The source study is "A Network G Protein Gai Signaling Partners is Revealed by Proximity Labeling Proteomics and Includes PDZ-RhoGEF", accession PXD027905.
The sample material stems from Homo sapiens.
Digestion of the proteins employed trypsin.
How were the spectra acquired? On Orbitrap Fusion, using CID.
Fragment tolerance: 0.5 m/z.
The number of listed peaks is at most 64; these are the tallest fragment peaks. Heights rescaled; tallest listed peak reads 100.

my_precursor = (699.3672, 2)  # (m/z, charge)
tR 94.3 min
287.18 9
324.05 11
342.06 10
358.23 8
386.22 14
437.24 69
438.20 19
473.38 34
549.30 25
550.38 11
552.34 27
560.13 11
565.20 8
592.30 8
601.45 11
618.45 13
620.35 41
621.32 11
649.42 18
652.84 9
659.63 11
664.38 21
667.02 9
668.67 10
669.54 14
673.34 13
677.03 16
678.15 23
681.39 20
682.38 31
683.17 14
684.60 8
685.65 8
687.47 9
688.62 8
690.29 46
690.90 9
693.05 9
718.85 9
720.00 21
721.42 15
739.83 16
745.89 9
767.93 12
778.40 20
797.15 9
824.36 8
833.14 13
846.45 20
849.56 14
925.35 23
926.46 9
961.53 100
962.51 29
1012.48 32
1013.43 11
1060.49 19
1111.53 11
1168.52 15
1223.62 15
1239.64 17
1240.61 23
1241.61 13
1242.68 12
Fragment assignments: 287.18 b(1), 358.23 a(2), 386.22 b(2), 437.24 y(3), 438.20 y(3) isotope, 549.30 b(3), 550.38 b(3) isotope, 552.34 y(4), 592.30 a(4), 620.35 b(4), 621.32 b(4) isotope, 681.39 y(5), 690.29 p-H2O 2+, 778.40 y(6), 846.45 b(6), 961.53 b(7), 962.51 b(7) isotope, 1012.48 y(8), 1013.43 y(8) isotope, 1060.49 b(8), 1111.53 y(9), 1223.62 b(9)
Best candidate: (tmt)-GVYAPEDVYR
Posterior probability: 0.99
Other possibilities: none in contention
PTMs: a TMT 6/10/11-plex tag on the N-terminus | Molecular formula: C61[13C]4H97N14[15N]O19 | Monoisotopic mass: 1396.7190 Da | Precursor error: +0.6 ppm | Matched intensity: 49% | Protein match: Centrosomal protein of 192 kDa (CEP192, Q8TEP8) | Taxon: Homo sapiens | Order taken from the database: none